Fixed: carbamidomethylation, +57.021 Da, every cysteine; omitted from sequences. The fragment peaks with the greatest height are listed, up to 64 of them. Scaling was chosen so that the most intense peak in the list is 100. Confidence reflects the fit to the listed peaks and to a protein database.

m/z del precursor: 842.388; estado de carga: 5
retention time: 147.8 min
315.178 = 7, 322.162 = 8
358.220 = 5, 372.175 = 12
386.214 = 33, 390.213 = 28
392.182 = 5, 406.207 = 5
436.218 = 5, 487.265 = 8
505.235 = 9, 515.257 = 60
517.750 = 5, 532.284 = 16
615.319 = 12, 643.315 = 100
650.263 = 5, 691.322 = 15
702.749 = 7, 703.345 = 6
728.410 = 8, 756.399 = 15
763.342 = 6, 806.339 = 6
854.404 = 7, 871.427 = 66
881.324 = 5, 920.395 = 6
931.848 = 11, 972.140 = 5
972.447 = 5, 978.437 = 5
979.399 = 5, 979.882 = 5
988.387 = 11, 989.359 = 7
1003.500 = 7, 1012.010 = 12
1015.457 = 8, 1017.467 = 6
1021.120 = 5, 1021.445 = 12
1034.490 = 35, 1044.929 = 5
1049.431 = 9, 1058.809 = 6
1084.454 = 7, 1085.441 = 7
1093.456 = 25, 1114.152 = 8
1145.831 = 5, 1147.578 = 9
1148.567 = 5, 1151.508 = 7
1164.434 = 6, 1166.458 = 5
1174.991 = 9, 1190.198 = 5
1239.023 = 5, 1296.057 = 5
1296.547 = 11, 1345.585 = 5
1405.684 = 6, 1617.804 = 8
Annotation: 390.213 [y3] | 505.235 [y4] | 691.322 [y5] | 806.339 [y6] | 920.395 [y7] | 1049.431 [y8] | 702.749 [y11++] | 881.324 [y14++] | 931.848 [y15++] | 988.387 [y16++] | 1044.929 [y17++] | 1093.456 [y18++] | 1174.991 [y19++] | 1239.023 [y20++] | 1296.057 [y21++] | 1345.585 [y22++] | 1021.120 [y25+++] | 1058.809 [y26+++] | 1151.508 [y28+++] | 315.178 [b3] | 386.214 [b4] | 515.257 [b5] | 643.315 [b6] | 322.162 [b6++] | 756.399 [b7] | 871.427 [b8] | 436.218 [b8++] | 1034.490 [b9] | 517.750 [b9++] | 1147.578 [b10] | 1617.804 [b14] | 1012.010 [b17++] | 979.882 [y16-NH3++] | 1084.454 [y18-H2O++] | 1166.458 [y19-NH3++] | 854.404 [b8-NH3] | 1017.467 [b9-NH3] | 1003.500 [b17-NH3++] | 358.220 [a4] | 487.265 [a5] | 615.319 [a6] | 372.175 [internal IEE] | 392.182 [internal IDY] | 406.207 [internal NKY] | 1021.445 [y25+++ iso1]
ID: RSAAEQIDYIEELVNKYPIITIEDAMDENDWDGWK with a calcium ion in place of two protons (+37.947 Da); the site is not settled
Est. probability: 0.90
Source protein: Enolase (eno, Q8DTS9); Taxon: Streptococcus mutans; Precursor neutral mass: 4206.904 Da

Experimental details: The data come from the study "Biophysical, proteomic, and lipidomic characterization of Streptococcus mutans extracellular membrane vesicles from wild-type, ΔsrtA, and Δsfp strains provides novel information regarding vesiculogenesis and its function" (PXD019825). The sample was prepared from Streptococcus mutans serotype C. Recorded for this sample: material: cytoplasmic membrane; medium: Terleckyj defined medium; genotype: wild type. Digestion of the proteins employed trypsin. MS/MS acquired on Q Exactive HF.